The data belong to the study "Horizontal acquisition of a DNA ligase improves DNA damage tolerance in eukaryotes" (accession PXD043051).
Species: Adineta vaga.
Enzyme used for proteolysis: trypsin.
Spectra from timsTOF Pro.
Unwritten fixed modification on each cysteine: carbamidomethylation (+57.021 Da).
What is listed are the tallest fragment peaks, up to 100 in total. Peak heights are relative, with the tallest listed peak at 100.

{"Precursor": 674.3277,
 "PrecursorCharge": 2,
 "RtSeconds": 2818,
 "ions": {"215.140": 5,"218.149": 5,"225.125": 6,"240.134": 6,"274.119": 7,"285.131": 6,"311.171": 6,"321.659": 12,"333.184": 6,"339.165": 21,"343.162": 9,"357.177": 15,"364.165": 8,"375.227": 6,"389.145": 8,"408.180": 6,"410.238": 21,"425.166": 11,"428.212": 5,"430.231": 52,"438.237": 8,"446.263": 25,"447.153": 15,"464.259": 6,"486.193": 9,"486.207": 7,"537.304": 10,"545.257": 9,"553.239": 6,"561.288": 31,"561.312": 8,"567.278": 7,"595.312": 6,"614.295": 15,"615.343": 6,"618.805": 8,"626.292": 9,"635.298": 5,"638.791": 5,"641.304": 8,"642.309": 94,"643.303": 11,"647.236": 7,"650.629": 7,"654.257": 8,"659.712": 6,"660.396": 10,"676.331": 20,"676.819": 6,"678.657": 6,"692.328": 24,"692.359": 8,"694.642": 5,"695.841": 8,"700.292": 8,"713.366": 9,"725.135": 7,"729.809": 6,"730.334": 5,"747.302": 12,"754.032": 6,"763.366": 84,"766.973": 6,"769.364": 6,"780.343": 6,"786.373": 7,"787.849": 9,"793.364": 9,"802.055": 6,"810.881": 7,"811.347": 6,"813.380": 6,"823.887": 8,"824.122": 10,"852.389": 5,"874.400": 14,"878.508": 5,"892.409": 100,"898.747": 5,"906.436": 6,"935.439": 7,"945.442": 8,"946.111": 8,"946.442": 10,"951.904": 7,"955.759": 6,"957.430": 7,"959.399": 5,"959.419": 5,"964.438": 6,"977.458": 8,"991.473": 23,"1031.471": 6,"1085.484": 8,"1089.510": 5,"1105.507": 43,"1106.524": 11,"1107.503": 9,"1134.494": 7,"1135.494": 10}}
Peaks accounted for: y3 +EVK at 375.23, y4 +A at 446.26, y5 +D at 561.29, y6 +M at 692.33, y7 +A at 763.37, y8 +E at 892.41, y9 +V at 991.47, b3 +EIN at 357.18, y8-18 at 874.40, b2-18 at 225.13, b3-18 at 339.17, b4-18 at 438.24, b5-18 at 567.28, a2 at 215.14, internal NVE at 343.16, internal EAMD at 447.15
Possible peptides:
#1 EINVEAMDAEVK (prob. 0.99)
Mods: none
Explained intensity: 33%
Cleavages seen: 7 of 11
Measured neutral mass: 1346.641 Da
Stretches of unproven order: E1-N3, E10-K12